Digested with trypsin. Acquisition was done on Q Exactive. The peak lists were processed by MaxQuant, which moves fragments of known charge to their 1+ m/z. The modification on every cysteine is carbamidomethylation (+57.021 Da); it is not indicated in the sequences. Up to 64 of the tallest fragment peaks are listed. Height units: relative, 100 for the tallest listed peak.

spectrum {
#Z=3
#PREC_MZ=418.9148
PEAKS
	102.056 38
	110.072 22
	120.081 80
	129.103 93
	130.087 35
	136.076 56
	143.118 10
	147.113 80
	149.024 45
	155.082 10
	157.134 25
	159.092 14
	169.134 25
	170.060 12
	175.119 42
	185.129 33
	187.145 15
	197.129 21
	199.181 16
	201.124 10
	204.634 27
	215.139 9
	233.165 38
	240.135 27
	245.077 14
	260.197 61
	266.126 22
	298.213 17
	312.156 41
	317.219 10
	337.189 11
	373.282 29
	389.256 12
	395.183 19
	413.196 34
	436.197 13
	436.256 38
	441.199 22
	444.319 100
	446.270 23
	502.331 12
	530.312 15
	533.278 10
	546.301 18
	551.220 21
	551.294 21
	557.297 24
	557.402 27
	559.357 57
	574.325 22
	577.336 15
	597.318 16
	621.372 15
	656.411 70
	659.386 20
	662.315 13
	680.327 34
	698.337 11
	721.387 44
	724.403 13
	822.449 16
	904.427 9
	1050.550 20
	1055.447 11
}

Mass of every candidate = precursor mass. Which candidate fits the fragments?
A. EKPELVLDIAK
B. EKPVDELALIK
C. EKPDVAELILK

Choose B, EKPVDELALIK. Matched b and y ions by option: 2 for A, 7 for B and 4 for C.

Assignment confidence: 0.99
Ions assigned: a1 (102.056); y1-H2O (129.103); y1-NH3 (130.087); y1 (147.113); y3^2 (187.145); b2-H2O (240.135); y2 (260.197); internal LAL (298.213); internal PVD (312.156); b3-H2O (337.189); y3 (373.282); b4-H2O (436.256); internal PVDE (441.199); y4 (444.319); b10-NH3^2 (546.301); y5 (557.402); b6-H2O (680.327); b6 (698.337)